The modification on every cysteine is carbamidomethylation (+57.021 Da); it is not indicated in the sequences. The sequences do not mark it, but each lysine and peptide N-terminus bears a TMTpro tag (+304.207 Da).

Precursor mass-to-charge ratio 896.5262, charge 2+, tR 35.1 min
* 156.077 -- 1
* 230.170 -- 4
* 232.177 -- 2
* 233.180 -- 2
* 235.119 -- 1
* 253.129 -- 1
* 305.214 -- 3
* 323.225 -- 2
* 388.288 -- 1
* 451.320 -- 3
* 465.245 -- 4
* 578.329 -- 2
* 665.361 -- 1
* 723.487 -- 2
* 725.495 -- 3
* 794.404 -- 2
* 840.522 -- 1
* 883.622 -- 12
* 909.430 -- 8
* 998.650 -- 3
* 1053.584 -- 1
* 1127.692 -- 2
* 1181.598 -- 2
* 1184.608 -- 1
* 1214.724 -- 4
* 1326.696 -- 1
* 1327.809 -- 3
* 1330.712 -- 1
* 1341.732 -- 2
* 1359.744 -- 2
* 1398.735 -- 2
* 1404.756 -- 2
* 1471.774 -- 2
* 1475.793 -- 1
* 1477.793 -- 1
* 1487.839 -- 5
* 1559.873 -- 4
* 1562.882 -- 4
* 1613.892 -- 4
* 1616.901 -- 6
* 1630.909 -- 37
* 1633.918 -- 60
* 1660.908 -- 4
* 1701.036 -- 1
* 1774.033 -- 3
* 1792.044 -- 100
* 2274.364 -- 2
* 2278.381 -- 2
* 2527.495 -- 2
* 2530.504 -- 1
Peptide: CLSEDKK - 0.90
Modifications: only the fixed ones
Calculated monoisotopic mass: 1791.0382 Da
Precursor mass error: -0.2 ppm
Bonds covered: 6 of 6
Neutral mass: 1791.038 Da
Specificity: one end was not made by the enzyme
Identified fragments: 451.320 -> y(1); 883.622 -> y(2); 998.650 -> y(3); 1127.692 -> y(4); 1214.724 -> y(5); 1327.809 -> y(6); 465.245 -> b(1); 578.329 -> b(2); 665.361 -> b(3); 794.404 -> b(4); 909.430 -> b(5); 1341.732 -> b(6); 1792.044 -> precursor; 305.214 -> whole tag

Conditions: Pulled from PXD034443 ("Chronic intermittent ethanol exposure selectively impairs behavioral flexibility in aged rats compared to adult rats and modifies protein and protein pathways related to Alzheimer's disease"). The biological material was derived from Rattus norvegicus. Experimental condition: material: hippocampus; time: aged (70 weeks old at start); tmt mix: ethanol gavage and water gavage rats; fraction: 6. Proteins were digested with trypsin. Acquired on Q Exactive HF.